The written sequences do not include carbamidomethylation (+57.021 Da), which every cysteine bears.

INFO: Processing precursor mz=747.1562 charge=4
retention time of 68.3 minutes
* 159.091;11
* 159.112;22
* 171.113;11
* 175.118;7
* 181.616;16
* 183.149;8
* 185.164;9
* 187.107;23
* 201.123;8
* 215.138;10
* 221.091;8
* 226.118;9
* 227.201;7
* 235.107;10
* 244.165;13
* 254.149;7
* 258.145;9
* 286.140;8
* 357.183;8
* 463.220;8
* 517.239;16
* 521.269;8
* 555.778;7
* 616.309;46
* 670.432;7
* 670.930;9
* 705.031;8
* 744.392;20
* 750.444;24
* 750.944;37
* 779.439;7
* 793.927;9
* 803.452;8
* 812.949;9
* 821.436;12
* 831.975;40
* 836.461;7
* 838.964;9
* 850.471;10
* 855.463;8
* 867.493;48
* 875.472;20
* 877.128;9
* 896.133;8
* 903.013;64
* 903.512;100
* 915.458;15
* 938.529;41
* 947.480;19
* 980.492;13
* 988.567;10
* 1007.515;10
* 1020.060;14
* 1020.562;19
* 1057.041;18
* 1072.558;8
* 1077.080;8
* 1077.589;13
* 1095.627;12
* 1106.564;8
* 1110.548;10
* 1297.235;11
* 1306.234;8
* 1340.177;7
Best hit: YGIQ(+0.98)VGLTNYAAAYCTGLLVARRVLNK
P(correct): 80%
Lower-ranked matches: YGIQVGLTN(+0.98)YAAAYCTGLLVARRVLNK (5%); something unlisted (15%)
Precursor neutral mass: 2984.596 Da
Labelled peaks, assuming the first:
* 159.091;11 [unassigned]
* 159.112;22 [unassigned]
* 171.113;11 [unassigned]
* 175.118;7 [unassigned]
* 181.616;16 [unassigned]
* 183.149;8 [unassigned]
* 185.164;9 [unassigned]
* 187.107;23 [unassigned]
* 201.123;8 [unassigned]
* 215.138;10 [unassigned]
* 221.091;8 [b2]
* 226.118;9 [unassigned]
* 227.201;7 [unassigned]
* 235.107;10 [unassigned]
* 244.165;13 [unassigned]
* 254.149;7 [unassigned]
* 258.145;9 [unassigned]
* 286.140;8 [internal Q(+0.98)VG]
* 357.183;8 [unassigned]
* 463.220;8 [b4]
* 517.239;16 [unassigned]
* 521.269;8 [unassigned]
* 555.778;7 [unassigned]
* 616.309;46 [unassigned]
* 670.432;7 [y12++]
* 670.930;9 [y12++ isotope]
* 705.031;8 [unassigned]
* 744.392;20 [unassigned]
* 750.444;24 [y13++]
* 750.944;37 [y13++ isotope]
* 779.439;7 [unassigned]
* 793.927;9 [unassigned]
* 803.452;8 [unassigned]
* 812.949;9 [unassigned]
* 821.436;12 [unassigned]
* 831.975;40 [y14++]
* 836.461;7 [unassigned]
* 838.964;9 [unassigned]
* 850.471;10 [unassigned]
* 855.463;8 [unassigned]
* 867.493;48 [y15++]
* 875.472;20 [unassigned]
* 877.128;9 [unassigned]
* 896.133;8 [unassigned]
* 903.013;64 [y16++]
* 903.512;100 [y16++ isotope]
* 915.458;15 [unassigned]
* 938.529;41 [y17++]
* 947.480;19 [b9]
* 980.492;13 [unassigned]
* 988.567;10 [unassigned]
* 1007.515;10 [unassigned]
* 1020.060;14 [y18++]
* 1020.562;19 [y18++ isotope]
* 1057.041;18 [unassigned]
* 1072.558;8 [unassigned]
* 1077.080;8 [y19++]
* 1077.589;13 [y19++ isotope]
* 1095.627;12 [unassigned]
* 1106.564;8 [unassigned]
* 1110.548;10 [b10]
* 1297.235;11 [unassigned]
* 1306.234;8 [unassigned]
* 1340.177;7 [unassigned]

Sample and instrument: Source organism: Drosophila melanogaster. Peptides were generated by digestion with trypsin. Acquisition: HCD on Orbitrap Eclipse.